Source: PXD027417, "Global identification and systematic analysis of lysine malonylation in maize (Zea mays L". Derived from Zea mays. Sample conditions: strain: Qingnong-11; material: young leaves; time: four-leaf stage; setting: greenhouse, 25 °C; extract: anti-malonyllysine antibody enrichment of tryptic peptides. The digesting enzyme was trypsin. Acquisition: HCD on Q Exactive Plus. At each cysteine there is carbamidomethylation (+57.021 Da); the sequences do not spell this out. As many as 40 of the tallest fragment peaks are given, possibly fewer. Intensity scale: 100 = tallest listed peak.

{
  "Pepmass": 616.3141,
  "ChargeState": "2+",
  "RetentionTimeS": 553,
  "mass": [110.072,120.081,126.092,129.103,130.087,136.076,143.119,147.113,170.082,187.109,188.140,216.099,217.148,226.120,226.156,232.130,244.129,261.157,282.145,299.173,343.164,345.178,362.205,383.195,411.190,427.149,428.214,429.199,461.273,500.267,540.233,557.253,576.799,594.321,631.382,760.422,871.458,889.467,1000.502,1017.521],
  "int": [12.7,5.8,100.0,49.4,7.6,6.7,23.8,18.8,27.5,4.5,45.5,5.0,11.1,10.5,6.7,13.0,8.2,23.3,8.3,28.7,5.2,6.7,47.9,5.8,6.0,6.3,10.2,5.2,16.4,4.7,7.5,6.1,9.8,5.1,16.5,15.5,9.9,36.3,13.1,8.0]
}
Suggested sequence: K(mal)QEEGLVTNK
Confidence in the match: 99%
Modifications: malonylation on K1 | Molecular formula: C51H86N14O21 | Bond coverage: 8 of 9 | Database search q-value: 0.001 | Measured neutral mass: 1230.614 Da | Order not shown by the fragments: G5-L6
Ions assigned: 147.113 [y1]; 261.157 [y2]; 362.205 [y3]; 461.273 [y4]; 631.382 [y6]; 760.422 [y7]; 889.467 [y8]; 1017.521 [y9]; 343.164 [b2]; 129.103 [y1-H2O]; 130.087 [y1-NH3]; 244.129 [y2-NH3]; 345.178 [y3-NH3]; 871.458 [y8-H2O]; 1000.502 [y9-NH3]; 187.109 [a1]; 429.199 [int. EEGL]